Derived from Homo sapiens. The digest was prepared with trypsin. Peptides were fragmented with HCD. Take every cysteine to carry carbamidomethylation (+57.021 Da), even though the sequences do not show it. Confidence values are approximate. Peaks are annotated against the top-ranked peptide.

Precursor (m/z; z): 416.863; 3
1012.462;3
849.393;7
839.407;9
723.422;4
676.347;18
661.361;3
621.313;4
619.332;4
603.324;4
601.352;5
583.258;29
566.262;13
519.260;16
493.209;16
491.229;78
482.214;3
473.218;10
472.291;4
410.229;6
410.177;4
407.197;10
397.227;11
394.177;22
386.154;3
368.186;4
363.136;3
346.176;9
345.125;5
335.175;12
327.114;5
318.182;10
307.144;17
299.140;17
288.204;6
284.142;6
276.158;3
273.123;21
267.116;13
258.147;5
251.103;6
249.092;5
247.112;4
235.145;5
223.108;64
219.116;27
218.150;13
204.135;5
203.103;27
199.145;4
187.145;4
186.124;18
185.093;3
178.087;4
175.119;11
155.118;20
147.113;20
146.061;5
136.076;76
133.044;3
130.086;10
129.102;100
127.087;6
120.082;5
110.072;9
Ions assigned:
* 129.102 = y1-H2O
* 130.086 = y1-NH3
* 133.044 = immonium C(cam)
* 136.076 = immonium Y
* 147.113 = y1
* 219.116 = a2
* 247.112 = b2
* 307.144 = y2
* 327.114 = internal PSC-H2O
* 345.125 = internal PSC
* 346.176 = b3-CH4SO
* 394.177 = y3
* 410.177 = b3
* 473.218 = y4-H2O
* 491.229 = y4
* 566.262 = b5-CH4SO
* 619.332 = y5
* 676.347 = y6
* 839.407 = y7
Shortlist:
1) M(+15.99)VYYGKPSCK | 99%
Chemical formula: C55H85N13O16S2
Monoisotopic mass: 1247.5679 Da
Backbone bonds with an ion: 8 of 9
From protein: Polynucleotide 5'-hydroxyl-kinase NOL9 (NOL9, Q5SY16)
Protein positions: 371-380
Organism: Homo sapiens
Neutral mass: 1247.567 Da